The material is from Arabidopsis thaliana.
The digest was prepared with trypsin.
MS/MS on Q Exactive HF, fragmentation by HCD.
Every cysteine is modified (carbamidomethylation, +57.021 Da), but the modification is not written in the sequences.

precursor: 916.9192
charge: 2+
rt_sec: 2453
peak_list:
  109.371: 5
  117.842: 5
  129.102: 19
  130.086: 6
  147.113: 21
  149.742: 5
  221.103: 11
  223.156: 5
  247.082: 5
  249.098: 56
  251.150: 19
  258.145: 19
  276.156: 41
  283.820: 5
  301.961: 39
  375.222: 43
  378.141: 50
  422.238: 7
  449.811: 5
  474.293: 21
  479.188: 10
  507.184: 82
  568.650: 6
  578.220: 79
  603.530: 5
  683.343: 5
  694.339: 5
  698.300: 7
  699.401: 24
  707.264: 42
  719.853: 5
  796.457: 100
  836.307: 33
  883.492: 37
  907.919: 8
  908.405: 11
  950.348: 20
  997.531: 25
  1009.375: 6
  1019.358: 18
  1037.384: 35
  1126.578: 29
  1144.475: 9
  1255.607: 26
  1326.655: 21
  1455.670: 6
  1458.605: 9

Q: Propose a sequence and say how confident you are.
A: [-17.0265]-QHEEAEENSPPQVVEK
Confidence: 0.99
Other contenders: n/a

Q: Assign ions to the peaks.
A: [(796.46, "y7"), (507.18, "b4"), (578.22, "b5"), (249.10, "b2"), (378.14, "b3"), (375.22, "y3"), (707.26, "b6"), (276.16, "y2"), (883.49, "y8"), (1037.38, "b9"), (836.31, "b7"), (1126.58, "y10"), (1255.61, "y11"), (997.53, "y9"), (699.40, "y6"), (147.11, "y1"), (1326.66, "y12"), (474.29, "y4"), (950.35, "b8"), (258.15, "y2-H2O"), (129.10, "y1-H2O"), (221.10, "a2"), (908.41, "parent-NH3^2+"), (479.19, "a4"), (1458.61, "b13"), (907.92, "parent-H2O^2+"), (422.24, "int PPQV"), (130.09, "y1-NH3")]

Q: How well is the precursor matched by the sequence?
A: The calculated m/z equals 916.9185; accordingly, the error equals +0.8 ppm.

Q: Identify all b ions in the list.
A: b2, b3, b4, b5, b6, b7, b8, b9 and b13.

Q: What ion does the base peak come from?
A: It is y7 at m/z 796.457: the last 7 residues (PPQVVEK), charge 1+.

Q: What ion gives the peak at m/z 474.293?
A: m/z 474.293 = y4; the last 4 residues (VVEK), charge 1+.